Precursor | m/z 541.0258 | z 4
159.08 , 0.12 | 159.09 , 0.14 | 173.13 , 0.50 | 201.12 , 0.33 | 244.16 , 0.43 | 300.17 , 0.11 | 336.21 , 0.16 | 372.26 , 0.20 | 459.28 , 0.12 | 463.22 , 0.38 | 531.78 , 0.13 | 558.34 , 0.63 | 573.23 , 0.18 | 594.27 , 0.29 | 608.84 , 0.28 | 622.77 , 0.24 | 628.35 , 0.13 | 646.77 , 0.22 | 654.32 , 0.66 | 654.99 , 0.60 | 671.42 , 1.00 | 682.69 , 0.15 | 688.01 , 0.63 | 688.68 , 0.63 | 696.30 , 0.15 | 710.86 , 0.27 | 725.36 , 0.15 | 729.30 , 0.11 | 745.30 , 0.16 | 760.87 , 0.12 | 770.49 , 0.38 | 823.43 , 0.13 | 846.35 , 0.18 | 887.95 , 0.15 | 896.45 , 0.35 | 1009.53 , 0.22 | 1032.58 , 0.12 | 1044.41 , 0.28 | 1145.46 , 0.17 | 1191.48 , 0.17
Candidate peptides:
1. VTGEEGKEDPSDFVLWKPK (very high, 99%)
Explained intensity: 57% | Observed mass: 2160.074 Da | Order not shown by the fragments: G3-E4, G6-D9, P10-S11, P18-K19
Peak assignments:
* 159.08 = int. TG
* 159.09 = immonium W
* 173.13 = a2
* 201.12 = b2
* 244.16 = y2
* 300.17 = int. LW
* 336.21 = y5++
* 372.26 = y3
* 459.28 = y7++
* 558.34 = y4
* 608.84 = y10++
* 622.77 = b12++
* 654.32 = y17+++
* 671.42 = y5
* 688.01 = y18+++
* 696.30 = b13++
* 770.49 = y6
* 823.43 = y14++
* 887.95 = y15++
* 1032.58 = y8

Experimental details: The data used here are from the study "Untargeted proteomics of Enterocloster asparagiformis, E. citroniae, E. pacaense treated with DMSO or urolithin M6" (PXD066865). Anaerobic cultures treated 4 h with 50 µM urolithin M6 or DMSO; cells pelleted, PBS-washed, sonicated in Tris/NaCl lysis buffer with protease inhibitors; soluble proteins analysed by untargeted LC-MS/MS on an Orbitrap Fusion. Sample details: material: cell lysate; treatment: vehicle (DMSO); time: 4 h. The sample was digested using trypsin. Analysis was carried out on Orbitrap Fusion.